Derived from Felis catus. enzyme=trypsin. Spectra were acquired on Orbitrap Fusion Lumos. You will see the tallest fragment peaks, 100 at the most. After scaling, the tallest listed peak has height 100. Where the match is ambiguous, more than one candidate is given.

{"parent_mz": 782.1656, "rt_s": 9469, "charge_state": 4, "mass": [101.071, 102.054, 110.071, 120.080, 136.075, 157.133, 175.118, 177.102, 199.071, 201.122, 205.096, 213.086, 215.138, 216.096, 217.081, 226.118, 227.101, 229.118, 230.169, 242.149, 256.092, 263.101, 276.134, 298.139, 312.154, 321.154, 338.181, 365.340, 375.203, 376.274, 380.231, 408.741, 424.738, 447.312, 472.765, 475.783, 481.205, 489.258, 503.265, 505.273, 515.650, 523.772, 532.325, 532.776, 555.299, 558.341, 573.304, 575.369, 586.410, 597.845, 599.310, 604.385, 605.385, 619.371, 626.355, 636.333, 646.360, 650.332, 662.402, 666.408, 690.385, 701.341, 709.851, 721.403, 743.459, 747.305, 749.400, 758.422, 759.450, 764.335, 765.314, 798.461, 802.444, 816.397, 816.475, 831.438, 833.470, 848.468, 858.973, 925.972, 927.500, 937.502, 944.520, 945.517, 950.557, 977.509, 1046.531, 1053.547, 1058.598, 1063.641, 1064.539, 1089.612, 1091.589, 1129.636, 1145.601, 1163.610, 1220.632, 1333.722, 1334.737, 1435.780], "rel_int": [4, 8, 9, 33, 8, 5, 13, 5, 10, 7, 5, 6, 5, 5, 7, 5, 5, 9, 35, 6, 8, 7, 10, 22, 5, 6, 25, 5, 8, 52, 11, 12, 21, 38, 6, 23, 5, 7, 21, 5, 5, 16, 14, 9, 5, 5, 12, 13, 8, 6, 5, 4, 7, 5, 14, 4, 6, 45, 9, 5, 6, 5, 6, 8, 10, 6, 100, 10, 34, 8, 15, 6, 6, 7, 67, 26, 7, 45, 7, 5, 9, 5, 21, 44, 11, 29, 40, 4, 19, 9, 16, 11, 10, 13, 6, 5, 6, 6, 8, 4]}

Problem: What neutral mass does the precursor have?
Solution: 3124.633 Da = 4 × (m/z − 1.00728).

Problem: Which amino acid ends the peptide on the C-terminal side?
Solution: K = lysine.

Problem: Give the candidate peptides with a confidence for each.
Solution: {"(tmt)-SADFVVESVGSEVGSLGFAIEGPSQAK(tmt)": 0.99}

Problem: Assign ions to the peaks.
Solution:
101.07 → immonium Q
102.05 → immonium E
120.08 → immonium F
177.10 → GF-CO internal
199.07 → ES-H2O internal
201.12 → SL internal
205.10 → GF internal
216.10 → SQ internal
217.08 → ES internal
229.12 → VE internal
230.17 → tag ion
263.10 → DF internal
276.13 → GFA internal
376.27 → y1+
380.23 → y5++
408.74 → y6++
447.31 → y2+
503.27 → b3+
558.34 → y3-NH3+
575.37 → y3+
650.33 → b4+
662.40 → y4+
721.40 → a5+
749.40 → b5+
758.42 → y13-H2O++
759.45 → y5+
798.46 → y6-H2O+
816.48 → y6+
848.47 → b6+
927.50 → y7-H2O+
945.52 → y7+
977.51 → b7+
1046.53 → b8-H2O+
1058.60 → y8+
1064.54 → b8+
1129.64 → y9+
1145.60 → b9-H2O+
1163.61 → b9+
1220.63 → b10+
1333.72 → y11+
1334.74 → y11+ isotope